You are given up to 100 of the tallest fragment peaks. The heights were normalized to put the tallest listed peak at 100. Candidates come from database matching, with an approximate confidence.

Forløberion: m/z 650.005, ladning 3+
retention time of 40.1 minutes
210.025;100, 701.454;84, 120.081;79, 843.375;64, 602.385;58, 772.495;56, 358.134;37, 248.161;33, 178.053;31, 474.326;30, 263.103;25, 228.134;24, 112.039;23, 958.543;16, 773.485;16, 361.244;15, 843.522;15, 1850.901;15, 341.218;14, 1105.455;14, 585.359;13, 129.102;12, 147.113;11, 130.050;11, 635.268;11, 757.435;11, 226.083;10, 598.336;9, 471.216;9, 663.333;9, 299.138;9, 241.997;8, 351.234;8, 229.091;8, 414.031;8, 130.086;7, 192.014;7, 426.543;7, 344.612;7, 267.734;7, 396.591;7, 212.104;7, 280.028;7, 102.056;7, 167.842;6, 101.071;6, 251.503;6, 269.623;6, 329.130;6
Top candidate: [Acetyl]-SNNIDKEFDAAVQLITK [99%]
Modified residues: acetylation on the N-terminus
Theoretical neutral mass: 1946.9949 Da
Share of listed intensity explained: 66%
Cleavages seen: 13 of 16
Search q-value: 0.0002
Source protein: Peroxisomal D3,D2enoyl-CoA isomerase (ACA1_043200, L8GUP2)
Annotated peaks:
y1 +K: 147.113
y2 +T: 248.161
y3 +I: 361.244
y4 +L: 474.326
y5 +Q: 602.385
y6 +V: 701.454
y6²⁺: 351.234
y7 +A: 772.495
y8 +A: 843.522
y9 +D: 958.543
b1 +[Acetyl]-S: 130.050
b3 +NN: 358.134
b4 +I: 471.216
b7 +DKE: 843.375
y1-H2O: 129.102
y1-NH3: 130.086
y5-NH3: 585.359
b2-H2O: 226.083
a1: 102.056
int(NI): 228.134
int(NN): 229.091
int(FD): 263.103
int(VQL): 341.218
immonium Q: 101.071
immonium F: 120.081

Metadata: Taxonomy: Acanthamoeba castellanii str. Neff. Sample details: strain: Neff; material: purified mature cyst walls. Proteolysis: trypsin.